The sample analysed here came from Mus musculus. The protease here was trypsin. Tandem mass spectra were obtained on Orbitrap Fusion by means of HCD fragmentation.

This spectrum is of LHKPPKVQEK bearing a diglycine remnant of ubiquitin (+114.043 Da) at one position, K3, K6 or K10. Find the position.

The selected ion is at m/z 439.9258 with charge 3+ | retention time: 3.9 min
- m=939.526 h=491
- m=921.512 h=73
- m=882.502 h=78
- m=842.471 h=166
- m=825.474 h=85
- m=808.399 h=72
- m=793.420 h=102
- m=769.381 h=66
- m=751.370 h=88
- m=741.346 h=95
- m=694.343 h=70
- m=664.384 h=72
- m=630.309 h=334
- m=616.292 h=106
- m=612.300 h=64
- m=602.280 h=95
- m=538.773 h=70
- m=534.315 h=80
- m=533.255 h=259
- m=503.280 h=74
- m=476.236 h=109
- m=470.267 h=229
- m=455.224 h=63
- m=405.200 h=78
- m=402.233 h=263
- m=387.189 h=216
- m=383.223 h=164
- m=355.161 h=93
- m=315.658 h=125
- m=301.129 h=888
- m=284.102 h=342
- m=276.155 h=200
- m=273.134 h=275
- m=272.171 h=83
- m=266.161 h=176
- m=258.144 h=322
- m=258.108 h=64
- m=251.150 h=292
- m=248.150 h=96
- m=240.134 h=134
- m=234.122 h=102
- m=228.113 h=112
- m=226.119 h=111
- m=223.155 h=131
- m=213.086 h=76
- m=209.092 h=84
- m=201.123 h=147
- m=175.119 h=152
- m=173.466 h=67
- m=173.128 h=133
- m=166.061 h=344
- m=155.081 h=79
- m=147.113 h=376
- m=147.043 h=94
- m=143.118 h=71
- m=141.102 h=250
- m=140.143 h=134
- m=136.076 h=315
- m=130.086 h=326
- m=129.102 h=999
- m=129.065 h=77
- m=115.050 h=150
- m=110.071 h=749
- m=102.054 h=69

site: K6 | peptide: LHKPPK[GG]VQEK. The signal assigned to y7^2+ at 470.267, y6 at 842.471 and y7 at 939.526 is compatible with K6 and not with K3. Ion evidence (y1 at 147.113, y2 at 276.155 and y4 at 503.280) fits K6, not K10.

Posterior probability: 99%
Labelled peaks: Imm-E = 102.054, Imm-H = 110.071, y1-H2O = 129.102, y1-NH3 = 130.086, y1 = 147.113, a2 = 223.155, b2 = 251.150, y2-H2O = 258.144, y2 = 276.155, y3-NH3 = 387.189, y9^3+ = 402.233, y7^2+ = 470.267, y4 = 503.280, y8^2+ = 534.315, int PPK[GG]VQE = 793.420, y6 = 842.471, y7-H2O = 921.512, y7 = 939.526